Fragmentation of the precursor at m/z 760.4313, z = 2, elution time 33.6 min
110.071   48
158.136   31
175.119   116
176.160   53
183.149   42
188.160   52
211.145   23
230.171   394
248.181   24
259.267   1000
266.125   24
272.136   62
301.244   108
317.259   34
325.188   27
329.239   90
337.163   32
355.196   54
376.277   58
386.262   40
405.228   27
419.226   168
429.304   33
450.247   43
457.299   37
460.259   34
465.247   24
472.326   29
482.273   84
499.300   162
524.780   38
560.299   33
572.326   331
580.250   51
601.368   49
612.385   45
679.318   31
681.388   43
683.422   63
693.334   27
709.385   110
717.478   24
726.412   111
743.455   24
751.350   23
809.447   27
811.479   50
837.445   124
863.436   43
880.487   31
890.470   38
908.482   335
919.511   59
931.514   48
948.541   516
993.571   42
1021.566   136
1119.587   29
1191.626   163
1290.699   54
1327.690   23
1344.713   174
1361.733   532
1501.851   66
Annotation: 175.119 is y1, 472.326 is y4, 601.368 is y5, 919.511 is b4, 460.259 is b4^2+, 524.780 is b5^2+, 1119.587 is b6, 560.299 is b6^2+, 230.171 is cleaved tag
Top hit: [TMT6plex]-K[TMT6plex]GC[Carbamidomethyl]DEALLR, probability 90%
Modifications: a TMT 6/10/11-plex tag on the N-terminus, a TMT 6/10/11-plex tag on K1 and carbamidomethylation on C3
Formula: C59[13C]8H116N16[15N]2O19S
Calculated monoisotopic mass: 1518.8594 Da
Bond coverage: 4 of 8
Source protein: 23S rRNA (uracil-C(5))-methyltransferase RlmCD (rlmCD, O31503)
Species: Bacillus subtilis
Neutral mass: 1518.848 Da
Stretches of unproven order: K1-D4

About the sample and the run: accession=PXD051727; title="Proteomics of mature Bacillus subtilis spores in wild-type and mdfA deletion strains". The analysed material came from Bacillus subtilis PY79. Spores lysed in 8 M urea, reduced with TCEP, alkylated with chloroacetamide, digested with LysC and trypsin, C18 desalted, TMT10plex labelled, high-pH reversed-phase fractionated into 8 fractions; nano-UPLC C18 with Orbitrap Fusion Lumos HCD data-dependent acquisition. The sample: strain: PY79; material: mature spores; extract: high pH reversed-phase peptide fraction; fraction: 4. enzyme=trypsin.